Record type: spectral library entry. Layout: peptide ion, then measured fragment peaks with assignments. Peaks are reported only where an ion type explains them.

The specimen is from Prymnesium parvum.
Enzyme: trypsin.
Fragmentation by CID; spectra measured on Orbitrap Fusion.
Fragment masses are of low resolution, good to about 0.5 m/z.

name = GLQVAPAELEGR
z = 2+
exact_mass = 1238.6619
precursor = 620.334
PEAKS
232.22: 22 = y2
299.20: 195 = b3
361.19: 29 = y3
370.28: 43 = a4
398.23: 185 = b4
399.18: 46 = b4 13C
441.26: 61 = a5
452.26: 77 = b5-NH3
469.31: 835 = b5
470.33: 154 = b5 13C
474.20: 69 = y4
535.26: 127 = y10(2+)
603.29: 29 = y5
611.32: 160 = precursor-H2O(2+)
771.45: 999 = y7
772.50: 366 = y7 13C
842.48: 404 = y8
843.47: 133 = y8 13C
879.54: 22 = b9
941.54: 175 = y9
942.51: 69 = y9 13C
1008.61: 28 = b10
//
Conf.: 0.99

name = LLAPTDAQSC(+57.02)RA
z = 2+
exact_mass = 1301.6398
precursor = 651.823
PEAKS
199.26: 151 = a2
227.19: 308 = b2
298.31: 318 = b3
406.11: 74 = y3
493.22: 164 = y4
503.25: 880 = y9(2+)
538.73: 890 = y10(2+)
607.27: 68 = b11(2+)
611.23: 126 = b6
621.19: 139 = y5
642.84: 726 = precursor-H2O(2+)
692.25: 210 = y6
810.36: 142 = b8
1005.46: 999 = y9
1006.40: 340 = y9 13C
1076.48: 333 = y10
//
Conf.: 0.99